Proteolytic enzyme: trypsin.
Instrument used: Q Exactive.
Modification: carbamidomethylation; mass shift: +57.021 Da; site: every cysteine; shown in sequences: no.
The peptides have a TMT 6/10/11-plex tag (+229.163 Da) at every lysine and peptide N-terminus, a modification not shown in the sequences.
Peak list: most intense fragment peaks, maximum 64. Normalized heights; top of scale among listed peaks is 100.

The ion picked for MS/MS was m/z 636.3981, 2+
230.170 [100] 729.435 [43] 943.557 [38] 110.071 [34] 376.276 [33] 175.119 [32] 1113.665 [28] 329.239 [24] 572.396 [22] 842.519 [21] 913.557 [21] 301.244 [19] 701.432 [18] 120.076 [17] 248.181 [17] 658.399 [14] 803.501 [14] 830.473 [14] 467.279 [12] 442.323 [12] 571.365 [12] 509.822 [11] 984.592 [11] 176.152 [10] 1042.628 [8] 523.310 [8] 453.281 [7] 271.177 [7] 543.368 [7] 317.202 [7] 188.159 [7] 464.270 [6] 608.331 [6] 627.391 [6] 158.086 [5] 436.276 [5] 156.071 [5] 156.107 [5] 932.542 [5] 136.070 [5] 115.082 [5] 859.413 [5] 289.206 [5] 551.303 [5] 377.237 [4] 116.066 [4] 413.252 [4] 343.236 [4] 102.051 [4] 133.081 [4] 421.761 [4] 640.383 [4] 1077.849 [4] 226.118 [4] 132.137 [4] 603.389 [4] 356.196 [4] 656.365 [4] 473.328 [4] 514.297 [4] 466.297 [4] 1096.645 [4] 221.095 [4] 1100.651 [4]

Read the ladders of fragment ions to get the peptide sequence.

The precursor appears at m/z 636.3981 with charge 2+; its neutral mass is 1270.782 Da.

Take water plus a proton (19.018) as the start and read the y series from the C-terminus:
y1 175.119: +156.101 = R
y(n) 701.432: +526.313 = a stretch of undetermined residues
y(n) 830.473: +129.041 = possibly E
y(n) 943.557: +113.084 = L/I
Intact peptide (MH+) less the final y ion: 328.23 = V with the terminal +229.16

b ladder from the N-terminus, baseline proton = 1.007:
b1 329.239: +328.232 = V with the terminal +229.16
b2 442.323: +113.084 = L/I
b3 571.365: +129.042 = possibly E
b4 658.399: +87.034 = S
b5 729.435: +71.036 = A
b6 842.519: +113.084 = L/I
b7 913.557: +71.038 = A
b8 984.592: +71.035 = A
Final b -> MH+ less water: 269.19 = a gap (could be L/I + R, in either order)

b 984.592 plus y 175.119 differs from the neutral mass plus two protons by 113.09 = L/I

Combined: VL<129.042>SALAALR. These steps give only the mass of each gap. L stands for leucine or isoleucine, which have the same mass.

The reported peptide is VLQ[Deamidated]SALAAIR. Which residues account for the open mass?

Q[Deamidated] accounts for the 129.042 gap (calc. 129.043).
Whole peptide: calculated 1270.781 Da, measured 1270.782.

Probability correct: 99%
Peak annotations: 175.119 is y1, 230.170 is cleaved tag, 271.177 is y2-17, 301.244 is a1, 329.239 is b1, 413.252 is y4-17, 442.323 is b2, 571.365 is b3, 627.391 is precursor-18^2+, 640.383 is b4-18, 658.399 is b4, 701.432 is y7, 729.435 is b5, 830.473 is y8, 842.519 is b6, 913.557 is b7, 943.557 is y9, 984.592 is b8